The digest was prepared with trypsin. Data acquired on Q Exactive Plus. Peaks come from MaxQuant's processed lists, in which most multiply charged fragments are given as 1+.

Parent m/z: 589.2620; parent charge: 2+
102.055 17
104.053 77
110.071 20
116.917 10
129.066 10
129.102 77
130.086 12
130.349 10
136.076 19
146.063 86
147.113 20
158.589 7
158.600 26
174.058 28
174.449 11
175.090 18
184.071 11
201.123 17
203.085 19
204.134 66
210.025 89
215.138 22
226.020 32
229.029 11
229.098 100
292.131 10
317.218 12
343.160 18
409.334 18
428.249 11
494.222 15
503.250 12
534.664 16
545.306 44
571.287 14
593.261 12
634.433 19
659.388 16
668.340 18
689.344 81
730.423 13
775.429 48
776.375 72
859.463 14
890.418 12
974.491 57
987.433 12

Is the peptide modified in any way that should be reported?
Yes. What should be reported: acetylation on the N-terminus.

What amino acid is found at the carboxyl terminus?
Lysine (K)

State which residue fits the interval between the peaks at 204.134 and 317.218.
The step is 113.084; leucine or isoleucine (L/I) has residue mass 113.084 and matches it.

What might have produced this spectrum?
[Acetyl]-MNNSGADEIGK
Match probability: 99%
Alternative assignments: -

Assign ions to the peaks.
102.055 = immonium E; 104.053 = immonium M; 129.102 = y1-18; 130.086 = y1-17; 146.063 = a1; 147.113 = y1; 174.058 = b1; 204.134 = y2; 317.218 = y3; 428.249 = y4-18; 494.222 = y10-17^2+; 689.344 = y7; 776.375 = y8; 890.418 = y9; 987.433 = y10-17

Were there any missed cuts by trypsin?
It has none.

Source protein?
DAZ-associated protein 1 (DAZAP1, Q96EP5), residues 1 to 11.

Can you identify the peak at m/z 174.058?
The peak at m/z 174.058 is b1: the first residue (M), charge 1+.

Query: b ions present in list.
b1.